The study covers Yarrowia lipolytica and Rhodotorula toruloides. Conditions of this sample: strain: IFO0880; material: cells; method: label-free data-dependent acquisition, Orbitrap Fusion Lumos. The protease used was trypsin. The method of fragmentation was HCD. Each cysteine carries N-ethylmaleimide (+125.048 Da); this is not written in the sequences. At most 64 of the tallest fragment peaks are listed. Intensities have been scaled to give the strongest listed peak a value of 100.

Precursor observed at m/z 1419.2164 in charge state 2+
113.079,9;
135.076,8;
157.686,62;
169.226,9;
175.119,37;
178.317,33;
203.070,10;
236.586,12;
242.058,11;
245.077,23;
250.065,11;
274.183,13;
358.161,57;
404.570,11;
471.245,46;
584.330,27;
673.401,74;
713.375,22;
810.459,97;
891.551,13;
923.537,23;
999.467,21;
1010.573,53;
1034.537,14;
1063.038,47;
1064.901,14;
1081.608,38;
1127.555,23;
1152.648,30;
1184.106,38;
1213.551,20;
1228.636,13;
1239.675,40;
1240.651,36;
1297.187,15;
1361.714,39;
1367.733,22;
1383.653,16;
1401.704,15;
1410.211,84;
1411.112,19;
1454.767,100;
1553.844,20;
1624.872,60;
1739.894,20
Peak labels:
- 175.12: y1
- 245.08: b2
- 274.18: y2
- 358.16: b3
- 471.25: b4
- 584.33: b5
- 673.40: y6
- 713.38: b6
- 810.46: y7
- 923.54: y8
- 999.47: b9
- 1010.57: y9
- 1034.54: y20^2
- 1063.04: y21^2
- 1081.61: y10
- 1127.56: y22^2
- 1152.65: y11
- 1184.11: y23^2
- 1213.55: b11
- 1239.68: y12
- 1240.65: y24^2
- 1297.19: y25^2
- 1361.71: y26^2
- 1367.73: y13
- 1383.65: b13
- 1410.21: parent-H2O^2
- 1454.77: y14
- 1553.84: y15
- 1624.87: y16
- 1739.89: y17
Candidate: DEIILEGNDVDAVSQSAASIHGQTLVR
Chance of being right: 99%
Runners-up: n/a
Modifications: none; Formula: C119H197N35O45; Theoretical neutral mass: 2836.4203 Da; Mass error: -0.7 ppm; Share of listed intensity explained: 82%; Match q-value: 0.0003; Measured neutral mass: 2836.418 Da; Order not fixed by the main ion series: N8-D9, G22-L25